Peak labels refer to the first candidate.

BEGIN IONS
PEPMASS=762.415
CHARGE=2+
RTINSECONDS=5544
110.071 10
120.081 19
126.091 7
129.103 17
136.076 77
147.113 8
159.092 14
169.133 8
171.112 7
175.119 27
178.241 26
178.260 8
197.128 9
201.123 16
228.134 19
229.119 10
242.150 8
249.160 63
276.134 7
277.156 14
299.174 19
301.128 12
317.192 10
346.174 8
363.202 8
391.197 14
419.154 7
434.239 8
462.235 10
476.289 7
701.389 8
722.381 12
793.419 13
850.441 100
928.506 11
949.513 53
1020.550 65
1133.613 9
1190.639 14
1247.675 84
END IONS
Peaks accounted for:
* 175.119 = y1 +R
* 317.192 = y3 +AA
* 722.381 = y6 +YLE
* 793.419 = y7 +A
* 850.441 = y8 +G
* 949.513 = y9 +V
* 1020.550 = y10 +A
* 1133.613 = y11 +L
* 1190.639 = y12 +G
* 1247.675 = y13 +G
* 277.156 = b2 +YI
* 391.197 = b4 +GG
* 249.160 = a2
* 363.202 = a4
* 171.112 = internal IG
* 228.134 = internal IGG
* 242.150 = internal GLA
* 299.174 = internal GGLA
* 136.076 = imm. Y
First choice: YIGGLAVGAYLEAAR
Probability correct: 99%
Calculated mass: 1522.8144 Da
Intensity explained: 73%
Cleavages seen: 10 of 14
Residues the ladder does not order: Y1-I2, Y10-E12

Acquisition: The specimen is from Moorella thermoacetica ATCC 39073. Proteins extracted with 1% SDS and 8 M urea, sonicated, trypsin digested, C18 spin column cleanup; EASY-nano-LC 1200 coupled to Orbitrap Fusion Lumos, DDA, label-free. The sample: strain: ATCC 39073. Proteins were proteolysed with trypsin. Acquisition details: instrument Orbitrap Fusion Lumos, fragmentation HCD.